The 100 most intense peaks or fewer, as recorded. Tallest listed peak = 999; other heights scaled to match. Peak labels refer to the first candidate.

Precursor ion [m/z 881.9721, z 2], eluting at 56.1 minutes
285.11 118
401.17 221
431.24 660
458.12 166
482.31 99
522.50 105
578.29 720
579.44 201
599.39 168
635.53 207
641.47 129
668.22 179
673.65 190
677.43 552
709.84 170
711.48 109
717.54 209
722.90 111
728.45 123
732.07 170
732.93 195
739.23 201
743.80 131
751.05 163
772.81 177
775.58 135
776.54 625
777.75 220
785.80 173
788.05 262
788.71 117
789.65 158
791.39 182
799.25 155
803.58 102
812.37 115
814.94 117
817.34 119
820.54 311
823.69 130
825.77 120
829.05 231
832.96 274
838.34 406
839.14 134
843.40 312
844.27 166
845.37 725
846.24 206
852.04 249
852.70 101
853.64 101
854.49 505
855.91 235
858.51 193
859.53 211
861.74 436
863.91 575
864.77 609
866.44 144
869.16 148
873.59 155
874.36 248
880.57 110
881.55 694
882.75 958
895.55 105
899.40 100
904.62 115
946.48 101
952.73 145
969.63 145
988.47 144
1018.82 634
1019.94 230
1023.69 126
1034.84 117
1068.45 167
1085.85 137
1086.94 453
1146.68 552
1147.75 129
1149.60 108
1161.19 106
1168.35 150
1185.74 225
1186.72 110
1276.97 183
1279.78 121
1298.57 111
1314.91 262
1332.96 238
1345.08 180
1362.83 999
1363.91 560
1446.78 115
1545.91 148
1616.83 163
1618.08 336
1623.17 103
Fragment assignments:
  431.24 y4+
  578.29 y5+
  677.43 y6+
  776.54 y7+
  904.62 y8+
  1018.82 y9+
  1146.68 y10+
  1362.83 y12+
  788.05 y14++
  838.34 y15++
  401.17 b4+
  859.53 b8+
  1185.74 b11+
  1446.78 b13+
  1545.91 b14+
  1616.83 b15+
  599.39 b6-H2O+
  728.45 b7-NH3+
  579.44 y5+ iso1
  1019.94 y9+ iso1
  1147.75 y10+ iso1
  1186.72 b11+ iso1
  1363.91 y12+ iso1
Leading candidate: STLVSEQNQVVFNVAK, 99%
PTMs: none
Formula: C77H127N21O26
Intensity explained: 34%
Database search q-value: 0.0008
Residues the ladder does not order: L3-V4, S5-E6

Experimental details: Protease used: trypsin. The mass spectrometer was LTQ Orbitrap Elite. Fragment masses are of low resolution, good to about 0.5 m/z.